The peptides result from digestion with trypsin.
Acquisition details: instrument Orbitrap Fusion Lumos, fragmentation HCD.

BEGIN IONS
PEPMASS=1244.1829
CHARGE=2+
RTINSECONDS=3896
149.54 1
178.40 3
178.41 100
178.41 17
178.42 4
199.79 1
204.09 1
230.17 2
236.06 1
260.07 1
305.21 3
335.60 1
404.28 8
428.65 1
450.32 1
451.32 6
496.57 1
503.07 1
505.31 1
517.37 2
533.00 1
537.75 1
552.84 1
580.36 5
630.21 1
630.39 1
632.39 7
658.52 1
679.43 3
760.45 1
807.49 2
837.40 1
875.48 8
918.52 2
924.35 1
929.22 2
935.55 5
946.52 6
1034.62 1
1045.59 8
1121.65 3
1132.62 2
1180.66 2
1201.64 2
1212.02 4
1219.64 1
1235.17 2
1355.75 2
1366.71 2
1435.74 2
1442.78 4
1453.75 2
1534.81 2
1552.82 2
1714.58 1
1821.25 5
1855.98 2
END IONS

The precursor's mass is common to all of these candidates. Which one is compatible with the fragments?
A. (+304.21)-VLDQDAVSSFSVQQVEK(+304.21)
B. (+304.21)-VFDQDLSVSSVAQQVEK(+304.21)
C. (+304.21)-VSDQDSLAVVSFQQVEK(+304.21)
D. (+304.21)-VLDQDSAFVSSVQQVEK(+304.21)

Option A. The number of matched b and y ions is 22 for A, 7 for B, 8 for C and 16 for D.

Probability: 99%
Peak identities:
- 451.32: y1
- 580.36: y2
- 679.43: y3
- 807.49: y4
- 935.55: y5
- 1034.62: y6
- 1121.65: y7
- 1355.75: y9
- 1442.78: y10
- 1855.98: y14
- 404.28: b1
- 517.37: b2
- 632.39: b3
- 760.45: b4
- 875.48: b5
- 946.52: b6
- 1045.59: b7
- 1132.62: b8
- 1219.64: b9
- 1366.71: b10
- 1453.75: b11
- 1552.82: b12
- 918.52: y5-NH3
- 1201.64: b9-H2O
- 1435.74: b11-H2O
- 1534.81: b12-H2O
- 1235.17: parent-H2O²⁺
- 305.21: intact tag